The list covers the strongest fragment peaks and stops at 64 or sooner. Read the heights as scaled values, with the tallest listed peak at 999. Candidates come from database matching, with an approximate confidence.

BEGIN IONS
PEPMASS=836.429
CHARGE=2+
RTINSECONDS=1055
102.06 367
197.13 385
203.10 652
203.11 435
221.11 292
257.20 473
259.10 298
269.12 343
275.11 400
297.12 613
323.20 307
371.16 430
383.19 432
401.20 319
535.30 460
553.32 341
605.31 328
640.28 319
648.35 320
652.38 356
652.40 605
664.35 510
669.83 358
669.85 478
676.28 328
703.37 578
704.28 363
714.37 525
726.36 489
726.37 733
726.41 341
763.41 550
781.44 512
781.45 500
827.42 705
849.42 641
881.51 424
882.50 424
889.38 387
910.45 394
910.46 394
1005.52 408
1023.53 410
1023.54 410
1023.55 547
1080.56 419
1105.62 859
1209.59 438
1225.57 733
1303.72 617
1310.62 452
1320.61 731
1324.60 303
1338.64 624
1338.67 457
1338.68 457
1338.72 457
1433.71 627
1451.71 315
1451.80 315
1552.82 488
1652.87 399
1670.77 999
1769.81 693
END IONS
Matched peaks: y1-18 102.06 | y2-18 203.10 | y2 221.11 | a3 269.12 | b3 297.12 | GEIT internal 401.20 | b5-18 535.30 | b11^2 605.31 | b6 652.38 | b12^2 669.83 | b13^2 726.37 | b7-18 763.41 | p-18^2 827.42 | b8 910.46 | b9-18 1005.52 | b9 1023.55 | b11 1209.59 | b12 1338.67 | b13-18 1433.71
Peptide matches:
* (-17.03)-QGQKKVEELEGEITT	99%
Mods: cyclisation to pyroglutamate on the N-terminus
Elemental formula: C71H118N18O28
Calculated mass: 1670.8363 Da
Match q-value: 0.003
From protein: Bone marrow stromal antigen 2 (BST2, Q10589)
Organism: Homo sapiens
Observed mass: 1670.843 Da

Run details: The sample was prepared from Homo sapiens. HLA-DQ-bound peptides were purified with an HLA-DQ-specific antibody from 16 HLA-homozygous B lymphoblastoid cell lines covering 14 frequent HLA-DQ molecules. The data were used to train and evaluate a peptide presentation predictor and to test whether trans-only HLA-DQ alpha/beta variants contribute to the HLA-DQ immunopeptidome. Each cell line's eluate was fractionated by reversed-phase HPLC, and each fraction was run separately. Recorded for this sample: run type: fraction series; strain: IHW09023; material: HLA-homozygous B lymphoblastoid cells; medium: RPMI with 15% fetal bovine serum and sodium pyruvate; extract: HLA-DQ-bound peptides (SPVL3 antibody affinity eluate); fraction: RP-HPLC fraction 21. No digest: the peptides were measured without adding a protease. MS/MS acquired on TripleTOF 5600.